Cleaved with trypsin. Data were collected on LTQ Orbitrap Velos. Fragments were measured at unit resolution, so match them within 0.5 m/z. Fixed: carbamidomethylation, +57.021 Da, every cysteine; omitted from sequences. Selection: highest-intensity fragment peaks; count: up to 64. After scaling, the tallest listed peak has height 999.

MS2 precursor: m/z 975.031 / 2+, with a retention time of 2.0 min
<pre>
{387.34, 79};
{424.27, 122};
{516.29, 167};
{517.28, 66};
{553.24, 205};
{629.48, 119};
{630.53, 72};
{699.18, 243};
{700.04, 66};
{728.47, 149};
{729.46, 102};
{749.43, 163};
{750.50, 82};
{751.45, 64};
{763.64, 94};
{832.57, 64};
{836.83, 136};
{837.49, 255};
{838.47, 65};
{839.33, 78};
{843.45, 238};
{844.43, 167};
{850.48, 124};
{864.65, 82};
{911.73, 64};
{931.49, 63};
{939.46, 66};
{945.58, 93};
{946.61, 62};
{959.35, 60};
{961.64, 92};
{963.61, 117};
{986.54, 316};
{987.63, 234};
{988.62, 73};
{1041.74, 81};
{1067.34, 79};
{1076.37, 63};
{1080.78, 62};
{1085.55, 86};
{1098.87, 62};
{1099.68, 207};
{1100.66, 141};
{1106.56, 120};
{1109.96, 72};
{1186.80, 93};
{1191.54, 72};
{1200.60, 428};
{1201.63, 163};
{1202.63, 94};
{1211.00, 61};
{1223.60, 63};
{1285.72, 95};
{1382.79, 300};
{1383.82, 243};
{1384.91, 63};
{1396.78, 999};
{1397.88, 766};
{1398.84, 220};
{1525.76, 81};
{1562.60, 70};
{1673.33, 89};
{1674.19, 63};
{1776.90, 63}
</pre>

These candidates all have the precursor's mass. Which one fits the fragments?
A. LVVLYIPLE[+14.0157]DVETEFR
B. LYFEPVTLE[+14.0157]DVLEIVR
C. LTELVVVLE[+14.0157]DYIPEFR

The answer is B, LYFEPVTLE[+14.0157]DVLEIVR. Matched fragment ions of the b and y series: 2 for A, 21 for B and 1 for C.

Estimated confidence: strong
Peaks accounted for:
| m/z | ion |
|---|---|
| 387.34 | y3+ |
| 516.29 | y4+ |
| 629.48 | y5+ |
| 728.47 | y6+ |
| 843.45 | y7+ |
| 986.54 | y8+ |
| 1099.68 | y9+ |
| 1200.60 | y10+ |
| 1396.78 | y12+ |
| 699.18 | y12++ |
| 1525.76 | y13+ |
| 763.64 | y13++ |
| 836.83 | y14++ |
| 424.27 | b3+ |
| 553.24 | b4+ |
| 749.43 | b6+ |
| 850.48 | b7+ |
| 963.61 | b8+ |
| 1106.56 | b9+ |
| 832.57 | b7-H2O+ |
| 945.58 | b8-H2O+ |
| 517.28 | y4+ isotope |
| 750.50 | b6+ isotope |
| 844.43 | y7+ isotope |
| 946.61 | b8-H2O+ isotope |
| 987.63 | y8+ isotope |
| 1100.66 | y9+ isotope |
| 1201.63 | y10+ isotope |
| 1397.88 | y12+ isotope |